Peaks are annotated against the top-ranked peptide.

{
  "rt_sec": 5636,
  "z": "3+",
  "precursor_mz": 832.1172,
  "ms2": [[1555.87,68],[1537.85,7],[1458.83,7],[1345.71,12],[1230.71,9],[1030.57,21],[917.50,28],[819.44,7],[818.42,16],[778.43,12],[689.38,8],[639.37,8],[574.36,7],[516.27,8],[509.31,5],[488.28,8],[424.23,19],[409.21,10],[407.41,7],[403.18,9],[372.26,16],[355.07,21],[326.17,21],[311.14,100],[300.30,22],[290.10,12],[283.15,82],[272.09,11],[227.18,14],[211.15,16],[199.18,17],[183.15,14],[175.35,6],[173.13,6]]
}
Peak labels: 372.26 [y3 +PKK] | 574.36 [y5 +TT] | 689.38 [y6 +D] | 818.42 [y7 +E] | 917.50 [y8 +V] | 1030.57 [y9 +L] | 1230.71 [y11 +SL] | 1345.71 [y12 +D] | 1458.83 [y13 +L] | 1555.87 [y14 +P] | 778.43 [y14^2] | 311.14 [b2 +YF] | 424.23 [b3 +I] | 1537.85 [y14-H2O] | 283.15 [a2] | 183.15 [int. LP-CO] | 199.18 [int. IL-CO] | 211.15 [int. LP] | 227.18 [int. IL] | 272.09 [int. SDS-H2O] | 290.10 [int. SDS] | 326.17 [int. PLD] | 403.18 [int. LSDS] | 639.37 [int. PLDSLL]
Best match: YFILSDSLPLDSLLVEDTTPKK [very high, 99%]
Formula: C115H184N24O37
Monoisotopic mass: 2493.3254 Da
Mass error: +1.7 ppm
Bonds covered: 12 of 21
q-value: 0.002
Protein: Small nuclear ribonucleoprotein Sm D1 (PF3D7_1125500, Q8IIA8)
Protein's organism: Plasmodium falciparum
Residues the ladder does not order: Y1-F2, L4-L8, S12-L13, P20-K22

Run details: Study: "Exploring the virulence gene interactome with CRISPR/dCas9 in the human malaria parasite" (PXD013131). The sample derives from Plasmodium falciparum 3D7. The proteins underwent trypsin digestion. MS instrument: Q Exactive HF-X | fragmentation: HCD.